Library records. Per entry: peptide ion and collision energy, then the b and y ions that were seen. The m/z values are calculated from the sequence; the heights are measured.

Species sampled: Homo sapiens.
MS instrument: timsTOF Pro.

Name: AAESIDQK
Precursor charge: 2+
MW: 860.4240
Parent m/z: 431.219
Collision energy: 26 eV
#mass/charge Abund label
275.17 45 y2+
390.20 48 y3+
503.28 48 y4+
590.31 100 y5+
719.36 52 y6+
790.39 44 y7+

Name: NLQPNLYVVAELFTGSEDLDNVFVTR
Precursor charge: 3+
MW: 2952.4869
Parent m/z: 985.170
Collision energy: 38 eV
#mass/charge Abund label
375.24 100 y3+
522.30 82 y4+
621.37 45 y5+
647.82 54 y11++
680.37 76 b6+
726.85 80 y13++
843.44 48 b7+
850.44 51 y7+
856.93 85 y15++
942.50 40 b8+
1041.57 47 b9+
1078.55 24 y9+
1299.66 51 y23++
1351.65 61 y12+

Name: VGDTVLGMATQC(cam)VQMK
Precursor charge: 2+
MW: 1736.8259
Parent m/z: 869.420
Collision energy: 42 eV
#mass/charge Abund label
278.15 100 y2+
373.17 87 b4+
406.21 66 y3+
472.24 69 b5+
505.28 82 y4+
585.32 61 b6+
642.35 43 b7+
793.37 61 y6+
844.42 31 b9+
894.42 89 y7+
965.45 89 y8+
1073.53 56 b11+
1096.49 68 y9+
1153.52 44 y10+
1233.56 49 b12+
1266.60 89 y11+
1365.67 33 y12+

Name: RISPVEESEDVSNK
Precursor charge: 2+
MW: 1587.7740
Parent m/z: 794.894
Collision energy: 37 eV
#mass/charge Abund label
348.19 29 y3+
562.28 59 y5+
682.39 100 b6+
811.43 65 b7+
1142.53 47 b10+
1241.60 64 b11+

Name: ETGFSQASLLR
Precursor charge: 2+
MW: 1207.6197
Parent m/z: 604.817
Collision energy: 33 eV
#mass/charge Abund label
488.32 43 y4+
559.36 62 y5+
687.41 62 y6+
774.45 70 y7+
921.52 56 y8+
978.54 85 y9+
1079.58 100 y10+

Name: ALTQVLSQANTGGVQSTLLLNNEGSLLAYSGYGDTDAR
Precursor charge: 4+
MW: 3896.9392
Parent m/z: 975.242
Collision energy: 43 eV
#mass/charge Abund label
286.18 60 b3+
361.18 45 y3+
462.23 80 y4+
513.30 100 b5+
626.39 52 b6+
634.28 66 y6+
713.42 46 b7+
797.34 32 y7+
854.36 79 y8+
912.51 12 b9+
941.40 68 y9+
1104.46 47 y10+
1127.61 37 b11+
1175.50 30 y11+
1279.62 47 y24++
1288.58 43 y12+
1468.78 50 b15+

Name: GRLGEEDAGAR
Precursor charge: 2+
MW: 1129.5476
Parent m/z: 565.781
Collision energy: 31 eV
#mass/charge Abund label
303.18 64 y3+
374.21 73 y4+
489.24 49 y5+
513.28 57 b5+
618.28 100 y6+
642.32 47 b6+
747.33 68 y7+
757.35 70 b7+
828.38 51 b8+

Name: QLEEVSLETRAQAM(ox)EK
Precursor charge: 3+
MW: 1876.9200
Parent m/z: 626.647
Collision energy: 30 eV
#mass/charge Abund label
475.74 45 y8++
599.30 78 b5+
686.34 100 b6+
693.32 81 y6+
799.42 24 b7+
928.46 49 b8+
950.47 44 y8+
1079.52 42 y9+

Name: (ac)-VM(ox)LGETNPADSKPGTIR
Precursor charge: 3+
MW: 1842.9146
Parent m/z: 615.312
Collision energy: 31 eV
#mass/charge Abund label
459.23 67 b4+
521.29 100 y10++
543.32 100 y5+
671.42 73 y6+
693.35 21 y13++
758.45 63 y7+
778.41 56 y15++
873.48 65 y8+
944.52 91 y9+
1041.57 36 y10+